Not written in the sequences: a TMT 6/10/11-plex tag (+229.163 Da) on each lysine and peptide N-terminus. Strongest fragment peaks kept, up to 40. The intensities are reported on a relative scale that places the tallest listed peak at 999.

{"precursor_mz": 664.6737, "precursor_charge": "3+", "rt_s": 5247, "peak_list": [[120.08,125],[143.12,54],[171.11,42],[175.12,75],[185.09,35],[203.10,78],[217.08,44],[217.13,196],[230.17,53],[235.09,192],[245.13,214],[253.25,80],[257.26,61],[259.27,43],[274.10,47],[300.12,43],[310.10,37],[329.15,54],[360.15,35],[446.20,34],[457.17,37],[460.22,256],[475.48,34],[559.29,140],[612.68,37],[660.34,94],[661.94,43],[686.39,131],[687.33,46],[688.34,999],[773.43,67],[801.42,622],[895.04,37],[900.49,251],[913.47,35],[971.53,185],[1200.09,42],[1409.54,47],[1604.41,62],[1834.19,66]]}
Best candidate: DDVELVAVNDPFITTD
Confidence: 0.90
Modifications: only the fixed ones; Precursor error: +2.7 ppm; Bond coverage: 7 of 15; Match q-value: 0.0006; Observed mass: 1990.999 Da; Specificity: one end was not made by the enzyme; Residues whose order the peaks leave open: D1-D2, V8-T14, T15-D16
Assigned peaks:
120.08,Imm-F
143.12,internal-VA-CO
171.11,internal-VA
185.09,internal-TT-H2O
203.10,internal-TT
217.08,y(2)-H2O
217.13,internal-PF-CO
230.17,intact tag
235.09,y(2)
245.13,internal-PF
329.15,internal-VND
360.15,internal-DPF
460.22,b(2)
559.29,b(3)
660.34,a(4)
688.34,b(4)
773.43,a(5)
801.42,b(5)
900.49,b(6)
971.53,b(7)

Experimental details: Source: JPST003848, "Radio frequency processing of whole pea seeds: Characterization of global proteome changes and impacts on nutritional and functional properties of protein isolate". In terms of species, the sample is from Lathyrus oleraceus subsp. oleraceus. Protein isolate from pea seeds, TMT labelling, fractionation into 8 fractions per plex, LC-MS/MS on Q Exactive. Digest: trypsin. The experiment used Q Exactive as its mass spectrometer.